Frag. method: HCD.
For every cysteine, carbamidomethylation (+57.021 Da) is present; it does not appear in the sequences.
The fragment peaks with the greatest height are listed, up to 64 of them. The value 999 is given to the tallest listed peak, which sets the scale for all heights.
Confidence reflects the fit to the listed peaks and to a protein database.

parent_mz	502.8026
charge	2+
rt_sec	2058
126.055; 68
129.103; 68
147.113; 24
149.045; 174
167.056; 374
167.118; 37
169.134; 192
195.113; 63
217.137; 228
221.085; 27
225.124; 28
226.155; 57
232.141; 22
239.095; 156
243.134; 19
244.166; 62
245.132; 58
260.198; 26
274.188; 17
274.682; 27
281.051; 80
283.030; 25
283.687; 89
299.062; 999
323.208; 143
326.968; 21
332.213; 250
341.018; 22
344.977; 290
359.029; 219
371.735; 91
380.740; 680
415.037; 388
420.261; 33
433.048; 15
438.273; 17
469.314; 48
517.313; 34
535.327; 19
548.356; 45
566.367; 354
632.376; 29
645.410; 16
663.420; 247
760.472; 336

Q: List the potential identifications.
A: IMPPPPKPK 99%

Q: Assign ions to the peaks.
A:
380.740	y7++
566.367	y5
760.472	y7
332.213	y6++
663.420	y6
217.137	a2
323.208	internal PPK
283.687	y5++
129.103	y1-H2O
244.166	y2
245.132	b2
226.155	y2-H2O
469.314	y4
517.313	internal PPPPK
420.261	internal PPPK
147.113	y1

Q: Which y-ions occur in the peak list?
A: y1, y2, y4, y5, y6 and y7.

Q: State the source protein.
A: Lipoamide acyltransferase component of branched-chain alpha-keto acid dehydrogenase complex, mitochondrial (DBT, P11182), residues 225 to 233.

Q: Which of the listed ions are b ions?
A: b2.